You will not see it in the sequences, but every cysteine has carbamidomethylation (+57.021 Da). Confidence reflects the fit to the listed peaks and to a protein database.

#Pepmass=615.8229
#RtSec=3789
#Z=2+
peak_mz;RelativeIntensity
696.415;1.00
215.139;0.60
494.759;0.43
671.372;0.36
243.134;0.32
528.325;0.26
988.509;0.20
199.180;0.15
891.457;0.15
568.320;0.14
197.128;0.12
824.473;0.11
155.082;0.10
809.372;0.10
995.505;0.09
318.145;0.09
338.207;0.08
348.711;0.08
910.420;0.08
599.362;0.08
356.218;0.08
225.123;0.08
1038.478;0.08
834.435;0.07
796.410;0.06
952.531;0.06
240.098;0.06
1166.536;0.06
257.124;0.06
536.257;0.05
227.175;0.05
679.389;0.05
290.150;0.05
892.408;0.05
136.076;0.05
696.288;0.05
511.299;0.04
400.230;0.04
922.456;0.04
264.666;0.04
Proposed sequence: ELPGYPQDLAK - 0.45 or ELPGYPQDIAK - 0.45
Fragment annotation for the leading candidate:
136.08	Y immonium
215.14	a2
225.12	b2-H2O
243.13	b2
318.15	internal PGY
494.76	y9++
671.37	y6
834.44	y7
891.46	y8
988.51	y9
Probable second peptide in the scan: ELLLGGGNIHCLTQQQPAPQRK/4 at m/z 615.33, with b3 356.22, y4 528.33, y5 599.36, y6 696.42, y7 824.47, y8 952.53

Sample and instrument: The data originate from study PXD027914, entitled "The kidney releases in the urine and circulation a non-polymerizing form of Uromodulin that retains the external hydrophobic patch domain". The sample: organism: Homo sapiens; method: Orbitrap Fusion Lumos, trypsin digest, EThcD. Enzyme used for proteolysis: trypsin. Precursor fragmentation: HCD.